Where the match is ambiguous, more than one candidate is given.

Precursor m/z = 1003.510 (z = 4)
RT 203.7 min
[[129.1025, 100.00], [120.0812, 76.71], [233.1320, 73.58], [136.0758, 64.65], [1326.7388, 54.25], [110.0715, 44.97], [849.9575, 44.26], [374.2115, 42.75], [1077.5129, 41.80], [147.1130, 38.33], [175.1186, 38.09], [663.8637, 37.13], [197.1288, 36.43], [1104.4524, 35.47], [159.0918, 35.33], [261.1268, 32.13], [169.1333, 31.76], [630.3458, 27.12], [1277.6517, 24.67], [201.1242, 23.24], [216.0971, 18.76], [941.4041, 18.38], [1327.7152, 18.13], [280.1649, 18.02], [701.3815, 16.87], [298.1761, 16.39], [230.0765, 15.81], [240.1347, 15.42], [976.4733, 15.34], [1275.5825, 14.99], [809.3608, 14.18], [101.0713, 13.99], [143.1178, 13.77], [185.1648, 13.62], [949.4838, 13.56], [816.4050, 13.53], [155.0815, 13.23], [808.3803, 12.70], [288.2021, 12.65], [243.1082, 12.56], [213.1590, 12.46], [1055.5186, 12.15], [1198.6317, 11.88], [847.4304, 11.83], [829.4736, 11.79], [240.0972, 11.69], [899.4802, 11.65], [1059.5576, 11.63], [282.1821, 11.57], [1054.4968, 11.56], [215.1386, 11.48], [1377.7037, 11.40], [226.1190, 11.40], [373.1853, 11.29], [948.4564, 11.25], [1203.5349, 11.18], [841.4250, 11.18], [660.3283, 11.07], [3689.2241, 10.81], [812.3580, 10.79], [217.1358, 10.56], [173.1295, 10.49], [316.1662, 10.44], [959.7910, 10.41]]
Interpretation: EALDHM(ox)VEYVAQNTPVTWLVGPFAPGITEKAPEEKK - 90%
Mods: oxidation on M6 | Elemental formula: C182H280N44O56S | Cleavages seen: 13 of 35 | Precursor neutral mass: 4010.011 Da | Stretches of unproven order: E1-V7, A11-T14, P15-L19, G21-A24, P25-I27, T28-E29, P32-K35
Peak assignments:
y1-H2O+	129.1025
immonium F	120.0812
immonium Y	136.0758
y12+	1326.7388
immonium H	110.0715
y16++	849.9575
y1+	147.1130
y12++	663.8637
b9+	1104.4524
immonium W	159.0918
y5+	630.3458
b8+	941.4041
int(TPV-H2O)	280.1649
y6+	701.3815
int(TPV)	298.1761
b14++	809.3608
immonium Q	101.0713
y7+	829.4736
y17++	899.4802
y9+	1059.5576
int(APG)	226.1190
int(GPFA)	373.1853
b10+	1203.5349
b7+	812.3580
int(PFA)	316.1662

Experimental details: The analysed material came from Homo sapiens. The sample: material: primary fibroblasts; treatment: untreated control; extract: cytoplasmic fraction; method: LC-MS/MS data-dependent, Q Exactive, label-free. The enzyme used for digestion was trypsin. The peptide ions were fragmented by HCD.